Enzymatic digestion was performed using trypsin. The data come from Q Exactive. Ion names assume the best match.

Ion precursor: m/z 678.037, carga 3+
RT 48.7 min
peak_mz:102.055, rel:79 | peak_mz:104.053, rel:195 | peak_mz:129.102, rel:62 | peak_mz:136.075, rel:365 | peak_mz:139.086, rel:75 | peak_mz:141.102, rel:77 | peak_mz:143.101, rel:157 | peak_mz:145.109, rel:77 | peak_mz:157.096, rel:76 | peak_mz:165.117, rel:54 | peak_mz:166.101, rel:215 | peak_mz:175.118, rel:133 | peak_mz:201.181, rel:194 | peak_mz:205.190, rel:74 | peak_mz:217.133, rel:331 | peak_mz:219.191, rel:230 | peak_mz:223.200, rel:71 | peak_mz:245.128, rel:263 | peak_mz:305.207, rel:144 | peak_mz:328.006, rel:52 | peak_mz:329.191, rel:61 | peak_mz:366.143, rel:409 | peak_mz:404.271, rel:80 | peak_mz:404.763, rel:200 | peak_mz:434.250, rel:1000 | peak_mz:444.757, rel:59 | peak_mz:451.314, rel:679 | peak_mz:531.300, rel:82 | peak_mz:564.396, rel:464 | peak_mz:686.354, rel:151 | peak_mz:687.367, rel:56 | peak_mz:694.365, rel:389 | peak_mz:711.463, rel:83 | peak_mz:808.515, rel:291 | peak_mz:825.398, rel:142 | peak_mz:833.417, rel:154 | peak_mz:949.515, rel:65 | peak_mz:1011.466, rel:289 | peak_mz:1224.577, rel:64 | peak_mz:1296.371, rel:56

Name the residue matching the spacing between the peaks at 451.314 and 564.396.
Observed 113.082, residue mass 113.084, matched to leucine or isoleucine (L/I).

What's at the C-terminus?
Lysine, symbol K.

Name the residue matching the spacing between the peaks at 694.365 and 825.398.
Here the gap is 131.033, a match for methionine (M) with its residue mass of 131.040.

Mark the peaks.
y1 451.31, y2 564.40, y3 711.46, y4 808.52, y4²⁺ 404.76, b1 434.25, b2 531.30, b3 694.37, b4 825.40, b6 1011.47, b8 1224.58, int. GV-CO 129.10, int. GV 157.10, int. PF-CO 217.13, int. PF 245.13, Imm-E 102.06, Imm-M 104.05, Imm-Y 136.08

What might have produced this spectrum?
- [iTRAQ8plex]-EPYMEGVNPFIK[iTRAQ8plex] - high

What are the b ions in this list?
b1, b2, b3, b4, b6 and b8.

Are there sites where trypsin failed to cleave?
No, none.